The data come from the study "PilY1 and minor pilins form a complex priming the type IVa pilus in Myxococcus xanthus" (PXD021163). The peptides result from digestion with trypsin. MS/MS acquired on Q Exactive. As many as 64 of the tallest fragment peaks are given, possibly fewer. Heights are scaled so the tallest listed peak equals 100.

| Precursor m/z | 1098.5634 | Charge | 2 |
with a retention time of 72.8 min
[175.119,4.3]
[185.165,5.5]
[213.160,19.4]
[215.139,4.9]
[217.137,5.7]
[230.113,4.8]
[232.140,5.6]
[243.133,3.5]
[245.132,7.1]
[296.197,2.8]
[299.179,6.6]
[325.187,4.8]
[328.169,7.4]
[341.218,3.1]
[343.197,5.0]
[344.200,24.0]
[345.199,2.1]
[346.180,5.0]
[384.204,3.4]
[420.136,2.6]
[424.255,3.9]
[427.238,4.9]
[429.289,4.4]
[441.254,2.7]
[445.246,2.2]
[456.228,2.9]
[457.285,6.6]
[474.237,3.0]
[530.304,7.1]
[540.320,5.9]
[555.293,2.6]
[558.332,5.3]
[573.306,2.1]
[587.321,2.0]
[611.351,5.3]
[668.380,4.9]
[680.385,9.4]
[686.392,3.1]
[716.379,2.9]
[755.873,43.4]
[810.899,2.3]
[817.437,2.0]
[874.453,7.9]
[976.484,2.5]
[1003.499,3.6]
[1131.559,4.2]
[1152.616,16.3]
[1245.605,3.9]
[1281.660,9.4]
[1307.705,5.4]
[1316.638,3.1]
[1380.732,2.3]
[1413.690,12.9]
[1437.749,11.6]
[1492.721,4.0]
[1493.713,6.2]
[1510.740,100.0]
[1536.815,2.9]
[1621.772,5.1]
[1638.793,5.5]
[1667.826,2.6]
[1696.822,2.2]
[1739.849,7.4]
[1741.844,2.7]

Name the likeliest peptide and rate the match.
#1 LVMLTQPPANQEGTWGQIGR (high, 99%)

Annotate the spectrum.
175.119 is y1, 185.165 is a2, 213.160 is b2, 215.139 is int LT, 217.137 is int ML-28, 230.113 is int TQ, 232.140 is y2, 245.132 is int ML, 325.187 is int LTQ-18, 328.169 is int MLT-18, 343.197 is int LTQ, 344.200 is b3, 346.180 is int MLT, 429.289 is a4, 445.246 is int VMLT, 457.285 is b4, 474.237 is int MLTQ, 530.304 is y5, 540.320 is b5-18, 558.332 is b5, 668.380 is b6-18, 686.392 is b6, 716.379 is y6, 755.873 is y14^2, 810.899 is y15-18^2, 817.437 is y7, 874.453 is y8, 1003.499 is y9, 1131.559 is y10, 1245.605 is y11, 1316.638 is y12, 1413.690 is y13, 1492.721 is y14-18, 1493.713 is y14-17, 1510.740 is y14, 1621.772 is y15-17, 1638.793 is y15, 1739.849 is y16
Another precursor seems to contribute: IEVC(+57.02)C(+57.02)VGVEPEFVPSIAHR, charge 2, m/z 1099.54; its peaks: 243.133 is b2, 680.385 is y6, 1152.616 is y10, 1281.660 is y11, 1380.732 is y12, 1437.749 is y13, 1536.815 is y14